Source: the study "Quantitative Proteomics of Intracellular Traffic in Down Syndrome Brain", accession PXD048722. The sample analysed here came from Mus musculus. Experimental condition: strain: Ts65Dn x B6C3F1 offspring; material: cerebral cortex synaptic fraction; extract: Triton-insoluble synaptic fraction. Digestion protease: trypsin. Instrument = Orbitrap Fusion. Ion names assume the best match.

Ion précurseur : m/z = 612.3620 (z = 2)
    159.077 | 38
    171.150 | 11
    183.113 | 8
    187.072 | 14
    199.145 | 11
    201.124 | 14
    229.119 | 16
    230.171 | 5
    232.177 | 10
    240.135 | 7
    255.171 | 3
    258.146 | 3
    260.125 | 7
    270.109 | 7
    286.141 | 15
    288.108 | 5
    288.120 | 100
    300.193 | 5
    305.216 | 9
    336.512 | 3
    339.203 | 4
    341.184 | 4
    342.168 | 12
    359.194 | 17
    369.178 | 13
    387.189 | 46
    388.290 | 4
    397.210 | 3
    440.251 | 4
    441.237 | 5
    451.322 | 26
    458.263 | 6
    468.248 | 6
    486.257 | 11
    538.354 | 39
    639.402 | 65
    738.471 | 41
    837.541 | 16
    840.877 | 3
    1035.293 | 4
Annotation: 159.077 = b2; 171.150 = internal VV-CO; 183.113 = internal VT-H2O; 187.072 = internal GE; 199.145 = internal VV; 201.124 = internal VT; 229.119 = internal EV; 260.125 = a3; 270.109 = b3-H2O; 286.141 = internal GEV; 288.120 = b3; 300.193 = internal VVT; 305.216 = whole tag; 359.194 = a4; 369.178 = b4-H2O; 387.189 = b4; 451.322 = y1; 458.263 = a5; 468.248 = b5-H2O; 486.257 = b5; 538.354 = y2; 639.402 = y3; 738.471 = y4; 837.541 = y5
Shortlist:
* TGEVVVTSK(tmtpro)	firm
PTMs: a TMTpro tag on K9; Calculated monoisotopic mass: 1222.7094 Da; Error: +0.1 ppm; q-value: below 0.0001; From protein: SRC kinase signaling inhibitor 1 (Srcin1, Q9QWI6); Precursor neutral mass: 1222.709 Da